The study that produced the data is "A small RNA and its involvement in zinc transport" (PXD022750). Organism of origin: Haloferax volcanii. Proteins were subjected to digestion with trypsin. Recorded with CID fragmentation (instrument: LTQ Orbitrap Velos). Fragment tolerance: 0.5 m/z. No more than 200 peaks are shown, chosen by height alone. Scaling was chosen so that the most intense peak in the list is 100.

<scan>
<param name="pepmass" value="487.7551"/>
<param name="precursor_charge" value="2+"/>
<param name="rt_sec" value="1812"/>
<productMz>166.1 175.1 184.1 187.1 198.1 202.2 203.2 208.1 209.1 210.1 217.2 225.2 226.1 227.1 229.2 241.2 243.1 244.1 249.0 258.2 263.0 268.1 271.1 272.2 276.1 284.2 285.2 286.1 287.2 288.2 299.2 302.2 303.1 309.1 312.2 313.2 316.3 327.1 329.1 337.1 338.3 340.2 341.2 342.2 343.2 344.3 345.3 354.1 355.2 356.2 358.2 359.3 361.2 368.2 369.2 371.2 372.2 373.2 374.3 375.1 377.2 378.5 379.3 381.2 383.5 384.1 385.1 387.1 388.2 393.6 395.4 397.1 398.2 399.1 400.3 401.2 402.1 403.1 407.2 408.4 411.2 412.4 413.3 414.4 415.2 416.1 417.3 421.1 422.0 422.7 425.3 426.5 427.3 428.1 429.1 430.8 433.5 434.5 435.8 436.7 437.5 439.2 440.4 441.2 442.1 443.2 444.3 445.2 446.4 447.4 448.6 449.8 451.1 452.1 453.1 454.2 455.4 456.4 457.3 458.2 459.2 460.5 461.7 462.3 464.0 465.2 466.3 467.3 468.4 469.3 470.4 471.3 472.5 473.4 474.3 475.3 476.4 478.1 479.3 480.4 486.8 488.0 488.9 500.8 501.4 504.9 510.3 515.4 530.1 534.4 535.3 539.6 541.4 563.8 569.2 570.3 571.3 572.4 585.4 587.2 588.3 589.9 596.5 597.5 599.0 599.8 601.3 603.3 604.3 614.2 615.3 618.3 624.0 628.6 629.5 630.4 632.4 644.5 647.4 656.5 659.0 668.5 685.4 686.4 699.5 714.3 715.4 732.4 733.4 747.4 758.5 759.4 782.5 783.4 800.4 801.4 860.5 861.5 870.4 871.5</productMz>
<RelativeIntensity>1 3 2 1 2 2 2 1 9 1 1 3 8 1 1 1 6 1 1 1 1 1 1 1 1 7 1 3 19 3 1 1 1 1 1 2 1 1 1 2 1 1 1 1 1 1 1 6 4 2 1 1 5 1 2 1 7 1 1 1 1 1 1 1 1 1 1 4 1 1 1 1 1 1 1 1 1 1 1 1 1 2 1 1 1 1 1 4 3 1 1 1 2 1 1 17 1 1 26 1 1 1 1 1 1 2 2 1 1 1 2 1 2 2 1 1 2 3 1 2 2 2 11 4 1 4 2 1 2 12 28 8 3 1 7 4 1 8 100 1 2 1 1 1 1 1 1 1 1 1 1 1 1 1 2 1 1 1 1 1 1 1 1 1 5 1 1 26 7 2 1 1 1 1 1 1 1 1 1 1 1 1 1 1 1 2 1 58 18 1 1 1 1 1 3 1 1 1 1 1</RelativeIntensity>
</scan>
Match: NKEELWR
Chance of being right: 99%
Mods: none
Elemental formula: C43H67N13O13
Cleavages seen: 6 of 6
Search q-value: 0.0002
Protein: Small ribosomal subunit protein uS4 (rps4, A0A558G966)
Protein positions: 36-42
Annotation:
mz,ion
175.1,y1
225.2,b2-H2O
226.1,b2-NH3
243.1,b2
354.1,b3-H2O
361.2,y2
372.2,b3
373.2,b3 M+1
430.8,y6^2
474.3,y3
603.3,y4
604.3,y4 M+1
614.2,b5
615.3,b5 M+1
732.4,y5
733.4,y5 M+1
800.4,b6
801.4,b6 M+1